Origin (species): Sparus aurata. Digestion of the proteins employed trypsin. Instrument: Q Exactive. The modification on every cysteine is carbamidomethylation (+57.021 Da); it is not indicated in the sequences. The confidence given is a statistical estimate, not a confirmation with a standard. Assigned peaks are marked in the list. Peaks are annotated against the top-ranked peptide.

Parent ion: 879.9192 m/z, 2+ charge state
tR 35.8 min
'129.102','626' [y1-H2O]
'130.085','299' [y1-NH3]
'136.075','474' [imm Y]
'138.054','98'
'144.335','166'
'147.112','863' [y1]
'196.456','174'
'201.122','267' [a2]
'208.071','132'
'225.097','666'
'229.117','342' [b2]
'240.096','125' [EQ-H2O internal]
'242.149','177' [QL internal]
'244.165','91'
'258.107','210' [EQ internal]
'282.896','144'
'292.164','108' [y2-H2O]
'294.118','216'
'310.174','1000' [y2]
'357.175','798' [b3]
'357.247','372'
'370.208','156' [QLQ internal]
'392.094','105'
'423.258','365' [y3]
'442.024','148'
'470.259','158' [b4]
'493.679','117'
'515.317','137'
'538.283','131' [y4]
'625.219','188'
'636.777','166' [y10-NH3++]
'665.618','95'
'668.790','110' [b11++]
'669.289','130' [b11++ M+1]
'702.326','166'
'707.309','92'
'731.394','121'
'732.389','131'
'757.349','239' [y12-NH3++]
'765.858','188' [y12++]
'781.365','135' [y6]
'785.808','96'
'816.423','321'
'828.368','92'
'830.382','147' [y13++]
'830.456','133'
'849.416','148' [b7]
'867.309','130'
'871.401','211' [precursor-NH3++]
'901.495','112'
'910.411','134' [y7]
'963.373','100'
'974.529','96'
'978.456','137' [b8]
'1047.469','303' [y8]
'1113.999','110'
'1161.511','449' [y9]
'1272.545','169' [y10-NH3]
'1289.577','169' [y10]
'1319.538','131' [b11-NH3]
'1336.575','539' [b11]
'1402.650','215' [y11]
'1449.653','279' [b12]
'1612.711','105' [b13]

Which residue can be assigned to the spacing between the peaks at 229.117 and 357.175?
A gap of 128.058 fits glutamine (Q), residue mass 128.059.

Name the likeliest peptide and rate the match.
VEQLQNHENEDIYK 99%